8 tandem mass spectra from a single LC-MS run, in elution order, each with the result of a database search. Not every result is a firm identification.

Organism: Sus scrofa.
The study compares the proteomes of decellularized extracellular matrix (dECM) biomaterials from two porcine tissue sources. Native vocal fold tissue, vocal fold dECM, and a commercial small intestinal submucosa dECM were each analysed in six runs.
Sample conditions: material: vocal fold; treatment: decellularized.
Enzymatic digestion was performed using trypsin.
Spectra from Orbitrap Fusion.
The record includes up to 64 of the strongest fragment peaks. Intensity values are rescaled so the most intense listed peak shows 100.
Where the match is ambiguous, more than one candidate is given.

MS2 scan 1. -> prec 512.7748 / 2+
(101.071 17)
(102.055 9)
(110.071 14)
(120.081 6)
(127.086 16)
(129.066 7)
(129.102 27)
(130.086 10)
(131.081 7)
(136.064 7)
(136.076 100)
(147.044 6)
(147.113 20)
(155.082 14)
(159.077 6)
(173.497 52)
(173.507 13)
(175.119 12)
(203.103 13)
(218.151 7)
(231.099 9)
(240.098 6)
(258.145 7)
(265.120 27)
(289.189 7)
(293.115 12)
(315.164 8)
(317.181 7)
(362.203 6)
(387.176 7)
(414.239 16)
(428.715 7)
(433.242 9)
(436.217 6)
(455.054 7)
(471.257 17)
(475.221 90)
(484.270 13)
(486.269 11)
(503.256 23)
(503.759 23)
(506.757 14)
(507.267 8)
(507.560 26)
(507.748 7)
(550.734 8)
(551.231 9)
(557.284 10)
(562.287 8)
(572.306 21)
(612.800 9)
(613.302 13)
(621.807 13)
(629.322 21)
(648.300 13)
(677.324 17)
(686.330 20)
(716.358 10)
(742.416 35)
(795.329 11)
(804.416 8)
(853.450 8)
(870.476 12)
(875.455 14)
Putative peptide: GPQGLTGPP(ox)GK, 0.70
Peak annotations: 101.071 imm(Q); 127.086 a2+; 129.102 y1-H2O+; 130.086 y1-NH3+; 147.113 y1+; 155.082 b2+; 317.181 y3+; 414.239 y4+; 436.217 b5-NH3+; 471.257 y5+; 484.270 y10++; 572.306 y6+; 742.416 y8+; 853.450 y9-NH3+; 870.476 y9+

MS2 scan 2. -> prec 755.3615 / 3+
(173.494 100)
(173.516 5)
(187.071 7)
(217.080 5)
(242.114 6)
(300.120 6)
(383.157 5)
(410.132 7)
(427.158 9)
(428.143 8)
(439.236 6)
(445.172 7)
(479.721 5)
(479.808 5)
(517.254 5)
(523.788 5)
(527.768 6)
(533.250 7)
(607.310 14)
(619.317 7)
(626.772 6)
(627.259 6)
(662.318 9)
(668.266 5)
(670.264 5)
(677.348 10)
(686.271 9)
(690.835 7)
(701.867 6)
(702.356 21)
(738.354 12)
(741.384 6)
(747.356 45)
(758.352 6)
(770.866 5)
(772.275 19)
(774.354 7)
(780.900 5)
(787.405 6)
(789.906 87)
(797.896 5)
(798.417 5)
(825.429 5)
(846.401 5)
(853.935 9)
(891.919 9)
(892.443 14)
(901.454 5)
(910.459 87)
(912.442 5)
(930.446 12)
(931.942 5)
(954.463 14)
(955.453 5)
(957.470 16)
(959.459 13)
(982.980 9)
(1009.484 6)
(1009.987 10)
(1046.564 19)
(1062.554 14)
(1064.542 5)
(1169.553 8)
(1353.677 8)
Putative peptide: GENGSP(ox)GAPGAP(ox)GHP(ox)GPPGPVGPAGK, 0.15; alternatively GENGSP(ox)GAPGAP(ox)GHPGPP(ox)GPVGPAGK, 0.15
The site of the modification is ambiguous.
Peak annotations (best match): 187.071 b2+; 242.114 int. P(ox)GA; 427.158 b5-H2O+; 428.143 b5-NH3+; 445.172 b5+; 523.788 y12++; 533.250 int. PGAP(ox)GH; 668.266 b8-H2O+; 677.348 y15++; 686.271 b8+; 741.384 y17++; 789.906 y18++; 825.429 y19++; 853.935 y20++; 910.459 y21++; 1046.564 y12+; 1353.677 y15+

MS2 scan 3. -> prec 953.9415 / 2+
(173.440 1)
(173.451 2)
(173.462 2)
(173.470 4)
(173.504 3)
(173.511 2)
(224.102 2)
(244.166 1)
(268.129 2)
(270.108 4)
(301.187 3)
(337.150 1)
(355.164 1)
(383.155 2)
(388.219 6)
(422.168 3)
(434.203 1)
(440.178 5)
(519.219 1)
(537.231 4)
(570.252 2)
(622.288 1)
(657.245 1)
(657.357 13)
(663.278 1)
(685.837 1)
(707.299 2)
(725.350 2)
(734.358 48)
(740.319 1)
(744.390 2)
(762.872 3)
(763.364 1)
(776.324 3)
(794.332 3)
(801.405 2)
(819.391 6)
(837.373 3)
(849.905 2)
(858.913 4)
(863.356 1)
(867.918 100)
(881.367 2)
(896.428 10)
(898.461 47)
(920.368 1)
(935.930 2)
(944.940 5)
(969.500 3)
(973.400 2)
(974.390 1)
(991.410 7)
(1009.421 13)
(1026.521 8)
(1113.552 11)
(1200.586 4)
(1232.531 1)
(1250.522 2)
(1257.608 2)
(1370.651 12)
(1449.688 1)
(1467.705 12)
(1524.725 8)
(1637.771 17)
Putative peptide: DGPP(ox)GPP(ox)GSSGAPGSP(ox)GVSGPK, 0.75
Peak annotations: 244.166 y2+; 268.129 int. GPP(ox); 270.108 b3+; 301.187 y3+; 355.164 a4+; 383.155 b4+; 388.219 y4+; 422.168 b5-H2O+; 440.178 b5+; 519.219 b6-H2O+; 537.231 b6+; 657.357 y7+; 685.837 y16++; 707.299 b8+; 725.350 y17-H2O++; 734.358 y17++; 744.390 y8+; 762.872 y18++; 776.324 b9-H2O+; 794.332 b9+; 801.405 y9+; 819.391 y19++; 858.913 y20-H2O++; 863.356 b10-H2O+; 867.918 y20++; 881.367 b10+; 896.428 y21++; 898.461 y10+; 920.368 b11-H2O+; 944.940 parent-H2O++; 969.500 y11+; 991.410 b12-H2O+; 1009.421 b12+; 1026.521 y12+; 1113.552 y13+; 1200.586 y14+; 1250.522 b15+; 1257.608 y15+; 1370.651 y16+; 1449.688 y17-H2O+; 1467.705 y17+; 1524.725 y18+; 1637.771 y19+

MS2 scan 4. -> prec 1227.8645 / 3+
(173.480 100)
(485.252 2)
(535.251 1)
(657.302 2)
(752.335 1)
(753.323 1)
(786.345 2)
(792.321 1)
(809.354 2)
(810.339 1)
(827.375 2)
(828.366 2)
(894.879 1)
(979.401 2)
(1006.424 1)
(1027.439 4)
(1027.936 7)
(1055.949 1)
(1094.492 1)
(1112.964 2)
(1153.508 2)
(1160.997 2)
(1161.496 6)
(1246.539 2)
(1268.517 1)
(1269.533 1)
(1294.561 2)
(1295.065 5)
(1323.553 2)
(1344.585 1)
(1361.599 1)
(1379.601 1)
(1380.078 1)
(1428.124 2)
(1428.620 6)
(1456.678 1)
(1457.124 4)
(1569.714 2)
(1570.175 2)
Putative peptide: GSQGSQGPAGPP(ox)GP(ox)PGPP(ox)GP(ox)PGPSGGGYDFGYEGDFYR, 0.10; alternatively GSQGSQGPAGPP(ox)GP(ox)PGP(ox)PGPP(ox)GPSGGGYDFGYEGDFYR, 0.10; alternatively GSQGSQGPAGPP(ox)GPP(ox)GP(ox)PGP(ox)PGPSGGGYDFGYEGDFYR, 0.10
The site of the modification is ambiguous.
Peak annotations (best match): 485.252 y3+; 657.302 y5+; 752.335 b9-H2O+; 753.323 b9-NH3+; 786.345 y6+; 809.354 b10-H2O+; 810.339 b10-NH3+; 827.375 b10+; 1006.424 y8+; 1027.439 y19++; 1027.936 y19++ 13C; 1055.949 y20++; 1094.492 b13+; 1153.508 y9+; 1160.997 y22++; 1161.496 y22++ 13C; 1268.517 y10+; 1294.561 y25++; 1295.065 y25++ 13C; 1344.585 b16-NH3+; 1379.601 y27++; 1428.124 y28++

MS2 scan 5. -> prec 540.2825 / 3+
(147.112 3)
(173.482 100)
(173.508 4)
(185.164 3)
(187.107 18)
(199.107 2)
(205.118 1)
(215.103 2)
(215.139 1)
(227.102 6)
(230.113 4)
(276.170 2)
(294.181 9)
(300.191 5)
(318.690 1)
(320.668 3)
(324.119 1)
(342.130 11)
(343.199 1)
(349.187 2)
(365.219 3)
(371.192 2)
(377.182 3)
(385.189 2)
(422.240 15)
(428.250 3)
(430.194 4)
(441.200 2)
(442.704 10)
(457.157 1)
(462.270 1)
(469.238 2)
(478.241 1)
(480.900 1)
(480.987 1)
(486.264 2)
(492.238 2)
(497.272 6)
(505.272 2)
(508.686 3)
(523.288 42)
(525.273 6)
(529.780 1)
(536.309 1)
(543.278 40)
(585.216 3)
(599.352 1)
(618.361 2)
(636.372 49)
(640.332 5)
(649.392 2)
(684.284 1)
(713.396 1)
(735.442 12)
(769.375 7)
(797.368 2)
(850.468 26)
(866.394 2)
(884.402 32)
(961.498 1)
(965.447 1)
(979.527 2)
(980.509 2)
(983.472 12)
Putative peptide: LK(cm)GADPEDVITGAFK, 0.75
Peak annotations: 147.112 y1+; 187.107 int. DV-CO; 199.107 int. PE-CO; 215.103 int. DV; 215.139 int. IT; 227.102 int. PE; 230.113 int. TGA; 276.170 y2-H2O+; 294.181 y2+; 300.191 b2+; 318.690 y6++; 320.668 b6++; 324.119 int. DPE-H2O; 342.130 int. DPE; 343.199 int. ITGA; 365.219 y3+; 377.182 int. TGAF; 385.189 b7++; 422.240 y4+; 428.250 b4+; 430.194 int. K(cm)GAD; 441.200 int. PEDV; 442.704 b8++; 457.157 int. DPED; 492.238 b9++; 505.272 y5-H2O+; 523.288 y5+; 525.273 b5-H2O+; 529.780 y10-H2O++; 543.278 b5+; 618.361 y6-H2O+; 636.372 y6+; 640.332 b6+; 735.442 y7+; 769.375 b7+; 850.468 y8+; 866.394 b8-H2O+; 884.402 b8+; 961.498 y9-H2O+; 983.472 b9+

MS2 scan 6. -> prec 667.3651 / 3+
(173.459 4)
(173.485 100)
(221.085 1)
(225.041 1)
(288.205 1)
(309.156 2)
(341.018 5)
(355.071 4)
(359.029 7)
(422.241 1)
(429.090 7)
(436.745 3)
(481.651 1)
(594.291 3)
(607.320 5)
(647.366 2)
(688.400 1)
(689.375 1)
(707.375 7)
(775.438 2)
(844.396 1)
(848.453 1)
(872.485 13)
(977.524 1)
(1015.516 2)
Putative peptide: N(deam)HLVEIPPNLPSSLAELR, 0.85
Molecular formula: C89H146N24O28
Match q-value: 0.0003
Peak annotations: 288.205 y2+; 309.156 int. PPN; 422.241 int. IPPN; 436.745 y8++; 594.291 b5+; 647.366 y12++; 688.400 y6+; 689.375 b6-H2O+; 707.375 b6+; 775.438 y7+; 872.485 y8+; 1015.516 b9+

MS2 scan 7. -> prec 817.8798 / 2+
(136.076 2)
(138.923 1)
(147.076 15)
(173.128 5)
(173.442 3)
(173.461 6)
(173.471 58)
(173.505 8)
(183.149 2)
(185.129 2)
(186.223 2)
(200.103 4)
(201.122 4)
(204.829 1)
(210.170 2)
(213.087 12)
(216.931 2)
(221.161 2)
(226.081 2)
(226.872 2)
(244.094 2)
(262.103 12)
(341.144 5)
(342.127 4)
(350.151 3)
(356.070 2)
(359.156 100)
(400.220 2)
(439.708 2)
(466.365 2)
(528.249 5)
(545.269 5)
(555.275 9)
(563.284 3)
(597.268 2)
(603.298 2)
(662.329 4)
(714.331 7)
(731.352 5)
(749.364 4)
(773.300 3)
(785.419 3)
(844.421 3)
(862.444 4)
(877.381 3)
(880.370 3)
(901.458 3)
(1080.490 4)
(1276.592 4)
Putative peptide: SIAQYWLGC(cm)PVPDQ, 0.99
Molecular formula: C74H107N17O23S
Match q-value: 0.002
Peak annotations: 136.076 imm(Y); 147.076 y1+; 173.128 a2+; 185.129 int. IA; 200.103 int. AQ; 201.122 b2+; 213.087 int. PD; 244.094 y2-H2O+; 262.103 y2+; 341.144 y3-H2O+; 342.127 y3-NH3+; 350.151 int. YW; 359.156 y3+; 400.220 b4+; 545.269 b5-H2O+; 555.275 y5+; 563.284 b5+; 731.352 b6-H2O+; 749.364 b6+; 773.300 y7+; 844.421 b7-H2O+; 862.444 b7+; 901.458 b8-H2O+; 1080.490 b9+; 1276.592 b11+

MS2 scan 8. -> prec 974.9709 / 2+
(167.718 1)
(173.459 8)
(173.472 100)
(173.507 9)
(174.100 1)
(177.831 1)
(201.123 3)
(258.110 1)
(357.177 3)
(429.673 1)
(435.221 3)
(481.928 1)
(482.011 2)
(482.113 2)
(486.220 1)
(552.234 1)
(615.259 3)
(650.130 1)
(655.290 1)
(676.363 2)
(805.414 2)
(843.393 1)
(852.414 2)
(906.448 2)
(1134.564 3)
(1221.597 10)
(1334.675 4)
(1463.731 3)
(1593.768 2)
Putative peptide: N(deam)LQEEISDLTEQLGSSGK, 0.90; alternatively NLQ(deam)EEISDLTEQLGSSGK, 0.10
The site of the modification is ambiguous.
Molecular formula: C80H133N21O35
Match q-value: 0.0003
Peak annotations (best match): 201.123 a2+; 357.177 b3+; 435.221 y5+; 486.220 b4+; 615.259 b5+; 676.363 y7+; 805.414 y8+; 906.448 y9+; 1134.564 y11+; 1221.597 y12+; 1334.675 y13+; 1463.731 y14+